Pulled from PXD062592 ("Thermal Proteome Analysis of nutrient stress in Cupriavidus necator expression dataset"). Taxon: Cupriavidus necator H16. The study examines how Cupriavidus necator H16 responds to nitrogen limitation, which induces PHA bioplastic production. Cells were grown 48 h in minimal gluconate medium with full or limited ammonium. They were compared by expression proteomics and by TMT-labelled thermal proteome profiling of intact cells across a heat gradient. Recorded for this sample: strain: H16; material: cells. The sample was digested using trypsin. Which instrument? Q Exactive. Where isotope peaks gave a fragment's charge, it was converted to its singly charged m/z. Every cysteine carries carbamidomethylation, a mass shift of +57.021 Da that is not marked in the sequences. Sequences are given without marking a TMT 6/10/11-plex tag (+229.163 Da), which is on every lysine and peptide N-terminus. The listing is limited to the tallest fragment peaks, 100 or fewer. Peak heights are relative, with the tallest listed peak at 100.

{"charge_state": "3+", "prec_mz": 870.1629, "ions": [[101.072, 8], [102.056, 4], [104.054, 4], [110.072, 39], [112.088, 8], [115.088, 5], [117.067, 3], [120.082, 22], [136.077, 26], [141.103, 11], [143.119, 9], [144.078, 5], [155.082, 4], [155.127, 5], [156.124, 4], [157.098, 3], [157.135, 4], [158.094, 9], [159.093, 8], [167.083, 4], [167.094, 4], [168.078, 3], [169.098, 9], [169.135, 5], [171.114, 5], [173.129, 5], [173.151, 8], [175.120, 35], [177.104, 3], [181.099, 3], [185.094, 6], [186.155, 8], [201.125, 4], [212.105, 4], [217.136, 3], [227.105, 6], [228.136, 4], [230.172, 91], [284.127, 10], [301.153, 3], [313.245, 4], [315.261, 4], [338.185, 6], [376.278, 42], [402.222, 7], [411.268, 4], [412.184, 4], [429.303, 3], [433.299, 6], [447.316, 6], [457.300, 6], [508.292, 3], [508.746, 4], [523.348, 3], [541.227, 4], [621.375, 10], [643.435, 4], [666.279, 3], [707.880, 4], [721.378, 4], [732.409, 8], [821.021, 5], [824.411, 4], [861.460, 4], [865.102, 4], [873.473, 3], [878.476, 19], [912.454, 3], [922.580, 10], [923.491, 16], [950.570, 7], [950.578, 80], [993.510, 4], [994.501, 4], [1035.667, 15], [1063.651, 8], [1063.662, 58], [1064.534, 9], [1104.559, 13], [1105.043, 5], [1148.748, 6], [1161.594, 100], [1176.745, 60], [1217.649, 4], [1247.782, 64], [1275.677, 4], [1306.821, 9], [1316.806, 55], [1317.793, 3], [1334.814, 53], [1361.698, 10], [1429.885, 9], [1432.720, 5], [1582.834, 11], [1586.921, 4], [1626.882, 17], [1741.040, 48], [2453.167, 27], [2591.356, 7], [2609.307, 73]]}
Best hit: YKAEIIASIPADQEIGLYR (0.99)
Modified residues: only the fixed ones
Precursor error: -0.3 ppm
Share of listed intensity explained: 49%
From protein: Threonine--tRNA ligase (thrS, Q0KBZ3)
Position in protein: 155-173
Species: Cupriavidus necator
Measured neutral mass: 2607.467 Da
Stretches of unproven order: Y1-A3, Q13-E14, G16-L17
Fragment ions: 175.120 y1, 338.185 y2, 508.292 y4, 621.375 y5, 878.476 y7, 993.510 y8, 1064.534 y9, 1161.594 y10, 1361.698 y12, 1432.720 y13, 411.268 b3 2+, 950.570 b4, 1063.651 b5, 1176.745 b6, 1247.782 b7, 1334.814 b8, 158.094 y1-NH3, 732.409 y6-H2O, 861.460 y7-NH3, 707.880 y13-H2O 2+, 1316.806 b8-H2O, 1317.793 b8-NH3, 1429.885 b9-H2O, 922.580 a4, 1035.667 a5, 1148.748 a6, 1306.821 a8, 284.127 int PAD, 412.184 int PADQ, 541.227 int PADQE, 101.072 immonium Q, 102.056 immonium E, 112.088 immonium R-NH3, 136.077 immonium Y, 230.172 tag ion